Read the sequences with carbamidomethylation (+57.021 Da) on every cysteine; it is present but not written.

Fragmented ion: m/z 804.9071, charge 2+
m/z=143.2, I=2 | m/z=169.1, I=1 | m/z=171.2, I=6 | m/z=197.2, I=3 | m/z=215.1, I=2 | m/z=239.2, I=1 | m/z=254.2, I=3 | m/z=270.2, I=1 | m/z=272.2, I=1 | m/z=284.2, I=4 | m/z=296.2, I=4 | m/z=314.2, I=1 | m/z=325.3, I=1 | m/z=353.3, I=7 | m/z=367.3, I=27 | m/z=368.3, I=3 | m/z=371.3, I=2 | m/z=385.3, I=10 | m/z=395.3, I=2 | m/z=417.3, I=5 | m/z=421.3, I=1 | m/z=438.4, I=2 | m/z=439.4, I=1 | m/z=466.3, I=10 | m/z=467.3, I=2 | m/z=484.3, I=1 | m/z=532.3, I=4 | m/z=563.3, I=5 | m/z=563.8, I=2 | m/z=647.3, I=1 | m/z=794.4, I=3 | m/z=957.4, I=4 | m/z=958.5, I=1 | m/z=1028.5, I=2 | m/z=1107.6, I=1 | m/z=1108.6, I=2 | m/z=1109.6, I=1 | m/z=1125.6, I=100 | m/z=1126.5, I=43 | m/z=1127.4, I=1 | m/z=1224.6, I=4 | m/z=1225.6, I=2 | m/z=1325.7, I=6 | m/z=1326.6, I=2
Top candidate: AVITVPAYFDDNQR
Assignment confidence: 99%
Other possibilities: none in contention
Calculated mass: 1607.7944 Da
Precursor error: +3.3 ppm
Explained intensity: 85%
Bonds covered: 10 of 13
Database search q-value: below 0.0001
Organism: Nitrosopumilus maritimus
Measured neutral mass: 1607.800 Da
Order not shown by the fragments: A1-V2, N12-R14
Peaks accounted for: 417.3: y3 | 532.3: y4 | 647.3: y5 | 794.4: y6 | 957.4: y7 | 1028.5: y8 | 1125.6: y9 | 563.8: y9(2+) | 1224.6: y10 | 1325.7: y11 | 171.2: b2 | 284.2: b3 | 385.3: b4 | 484.3: b5 | 1107.6: y9-H2O | 1108.6: y9-NH3 | 367.3: b4-H2O | 466.3: b5-H2O | 143.2: a2 | 467.3: b5-H2O isotope | 958.5: y7 isotope | 1109.6: y9-NH3 isotope | 1126.5: y9 isotope | 1225.6: y10 isotope | 1326.6: y11 isotope

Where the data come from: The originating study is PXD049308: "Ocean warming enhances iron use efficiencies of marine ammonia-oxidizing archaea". Sampled organism(s): Nitrosopumilus maritimus SCM1. Conditions of this sample: strain: SCM1; material: whole cells; medium: trace metal clean medium with 1 mM ammonia. The protease used was trypsin. Spectra were acquired on Orbitrap Fusion. Fragment m/z values are accurate only to about 0.5.